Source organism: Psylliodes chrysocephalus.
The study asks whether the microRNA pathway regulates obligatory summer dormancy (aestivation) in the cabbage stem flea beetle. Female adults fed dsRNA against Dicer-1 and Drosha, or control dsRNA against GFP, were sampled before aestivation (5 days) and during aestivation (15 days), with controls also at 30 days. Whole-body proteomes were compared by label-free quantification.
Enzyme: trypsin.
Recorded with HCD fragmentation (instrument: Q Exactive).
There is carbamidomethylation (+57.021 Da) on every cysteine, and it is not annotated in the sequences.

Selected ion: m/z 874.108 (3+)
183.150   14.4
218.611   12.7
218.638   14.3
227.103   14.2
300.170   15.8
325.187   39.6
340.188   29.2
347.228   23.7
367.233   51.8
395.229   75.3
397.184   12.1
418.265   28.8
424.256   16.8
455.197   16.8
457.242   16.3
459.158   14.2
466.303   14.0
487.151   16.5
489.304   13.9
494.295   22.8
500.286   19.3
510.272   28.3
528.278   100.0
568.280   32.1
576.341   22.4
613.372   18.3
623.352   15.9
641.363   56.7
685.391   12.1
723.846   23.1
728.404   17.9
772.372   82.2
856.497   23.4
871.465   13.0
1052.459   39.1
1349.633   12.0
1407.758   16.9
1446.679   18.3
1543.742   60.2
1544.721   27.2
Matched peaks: y(8) = 1052.46, y(11) = 1349.63, y(12) = 1446.68, y(12)++ = 723.85, y(13) = 1543.74, y(13)++ = 772.37, b(4) = 395.23, b(5) = 494.30, a(4) = 367.23, a(5) = 466.30, int. PEL = 340.19
Peptide call: Q[Ammonia-loss]GIIVPM[Oxidation]PELPPPTVPMDYNWAR 35%
Precursor neutral mass: 2619.302 Da